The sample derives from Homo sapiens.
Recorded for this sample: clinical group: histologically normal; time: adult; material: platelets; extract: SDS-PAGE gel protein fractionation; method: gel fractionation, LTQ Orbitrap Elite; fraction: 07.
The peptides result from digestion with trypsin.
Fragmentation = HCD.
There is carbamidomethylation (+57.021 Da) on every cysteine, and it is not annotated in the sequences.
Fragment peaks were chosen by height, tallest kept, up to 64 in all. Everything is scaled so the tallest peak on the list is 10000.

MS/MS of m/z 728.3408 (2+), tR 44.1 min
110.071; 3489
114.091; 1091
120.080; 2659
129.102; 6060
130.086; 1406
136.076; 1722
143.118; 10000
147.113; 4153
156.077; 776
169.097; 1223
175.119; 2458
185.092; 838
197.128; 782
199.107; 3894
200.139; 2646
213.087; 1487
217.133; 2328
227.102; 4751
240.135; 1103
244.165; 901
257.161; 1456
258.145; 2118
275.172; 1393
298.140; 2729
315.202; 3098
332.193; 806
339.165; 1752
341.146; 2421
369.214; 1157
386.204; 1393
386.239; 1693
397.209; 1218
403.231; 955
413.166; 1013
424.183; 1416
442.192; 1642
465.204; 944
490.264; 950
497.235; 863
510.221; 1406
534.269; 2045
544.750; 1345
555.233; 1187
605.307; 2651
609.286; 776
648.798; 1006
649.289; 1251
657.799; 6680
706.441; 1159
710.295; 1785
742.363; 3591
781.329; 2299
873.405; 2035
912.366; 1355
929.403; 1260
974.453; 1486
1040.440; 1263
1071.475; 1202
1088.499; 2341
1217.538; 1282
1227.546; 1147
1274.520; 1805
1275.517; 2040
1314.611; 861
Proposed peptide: (+42.01)-VPENTMHAMQQK (confidence 0.99)
Monoisotopic mass: 1454.6646 Da
Precursor mass error: +1.7 ppm
Source protein: Alpha-actinin-1 (ACTN1, P12814)
Position in protein: 301-312
Organism: Homo sapiens
Measured neutral mass: 1454.667 Da
Order not shown by the fragments: none
Fragment assignments:
110.071	imm. H
114.091	a(1)
129.102	y(1)-18
130.086	y(1)-17
147.113	y(1)
257.161	y(2)-18
258.145	y(2)-17
275.172	y(2)
341.146	internal PEN
386.204	y(3)-17
403.231	y(3)
442.192	internal PENT
465.204	b(4)-17
534.269	y(4)
544.750	y(9)^2+
605.307	y(5)
648.798	y(11)-18^2+
649.289	y(11)-17^2+
657.799	y(11)^2+
710.295	internal PENTMH
742.363	y(6)
873.405	y(7)
974.453	y(8)
1071.475	y(9)-17
1088.499	y(9)
1217.538	y(10)